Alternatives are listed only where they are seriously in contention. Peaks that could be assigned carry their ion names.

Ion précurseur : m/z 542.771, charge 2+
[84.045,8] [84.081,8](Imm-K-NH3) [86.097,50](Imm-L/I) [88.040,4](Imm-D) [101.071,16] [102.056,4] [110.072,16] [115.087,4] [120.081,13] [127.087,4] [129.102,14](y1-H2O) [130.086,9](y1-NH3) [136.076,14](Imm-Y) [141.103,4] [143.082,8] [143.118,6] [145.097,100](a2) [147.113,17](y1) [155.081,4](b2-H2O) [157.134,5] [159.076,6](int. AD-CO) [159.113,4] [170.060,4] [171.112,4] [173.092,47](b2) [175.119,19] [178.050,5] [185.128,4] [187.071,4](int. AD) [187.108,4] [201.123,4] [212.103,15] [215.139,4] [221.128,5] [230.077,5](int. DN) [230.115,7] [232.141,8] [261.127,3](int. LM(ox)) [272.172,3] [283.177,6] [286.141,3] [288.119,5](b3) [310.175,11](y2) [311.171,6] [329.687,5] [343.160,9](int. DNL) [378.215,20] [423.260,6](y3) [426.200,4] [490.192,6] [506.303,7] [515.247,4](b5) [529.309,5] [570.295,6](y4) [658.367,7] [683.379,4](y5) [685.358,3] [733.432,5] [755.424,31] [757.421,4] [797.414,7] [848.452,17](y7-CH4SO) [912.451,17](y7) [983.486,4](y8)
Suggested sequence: TADNLM(ox)LYK
Est. probability: 99%
Modified residues: oxidation on M6
Chemical formula: C47H77N11O16S
Calculated mass: 1083.5270 Da
Share of listed intensity explained: 55%
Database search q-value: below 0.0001
Taxon: Frankia alni

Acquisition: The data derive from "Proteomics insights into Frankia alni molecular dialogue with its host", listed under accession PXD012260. The material is from Frankia alni ACN14a. Experimental condition: strain: ACN14a. Enzyme: trypsin. The instrument in this experiment was Q Exactive.